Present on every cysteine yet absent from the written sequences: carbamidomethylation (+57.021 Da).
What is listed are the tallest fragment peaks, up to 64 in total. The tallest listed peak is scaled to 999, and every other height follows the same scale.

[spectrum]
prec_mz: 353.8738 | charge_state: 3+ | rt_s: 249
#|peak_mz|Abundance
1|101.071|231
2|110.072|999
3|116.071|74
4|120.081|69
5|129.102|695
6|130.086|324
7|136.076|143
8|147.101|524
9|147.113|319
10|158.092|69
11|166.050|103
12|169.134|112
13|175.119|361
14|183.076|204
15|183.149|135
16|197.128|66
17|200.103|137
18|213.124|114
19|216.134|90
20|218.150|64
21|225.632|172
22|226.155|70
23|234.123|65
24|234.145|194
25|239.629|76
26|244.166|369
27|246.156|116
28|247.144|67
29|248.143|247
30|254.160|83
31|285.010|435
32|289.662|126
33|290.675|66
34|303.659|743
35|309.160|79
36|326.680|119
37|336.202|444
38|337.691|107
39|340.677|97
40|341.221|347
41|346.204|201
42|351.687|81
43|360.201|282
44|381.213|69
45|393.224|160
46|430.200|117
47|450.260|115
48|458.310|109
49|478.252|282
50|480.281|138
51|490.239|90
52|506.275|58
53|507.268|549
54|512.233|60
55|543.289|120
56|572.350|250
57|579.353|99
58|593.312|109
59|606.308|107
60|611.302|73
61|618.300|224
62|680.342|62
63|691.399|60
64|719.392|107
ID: RPSHQLPPK
Assignment confidence: 0.99
Molecular formula: C47H78N16O12
Explained intensity: 43%
Bond coverage: 6 of 8
Measured neutral mass: 1058.600 Da
Peak annotations: 101.07 [Q immonium], 110.07 [H immonium], 129.10 [y1-H2O+], 130.09 [y1-NH3+], 147.11 [y1+], 226.16 [y2-H2O+], 239.63 [b4++], 244.17 [y2+], 254.16 [b2+], 303.66 [b5++], 341.22 [y3+], 351.69 [b6-NH3++], 360.20 [b6++], 450.26 [a4+], 478.25 [b4+], 606.31 [b5+], 691.40 [a6+], 719.39 [b6+]

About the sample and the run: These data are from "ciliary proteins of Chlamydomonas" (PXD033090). Material from Chlamydomonas reinhardtii was analysed. The protease used was trypsin. The instrument in this experiment was Q Exactive HF; ions were fragmented by HCD.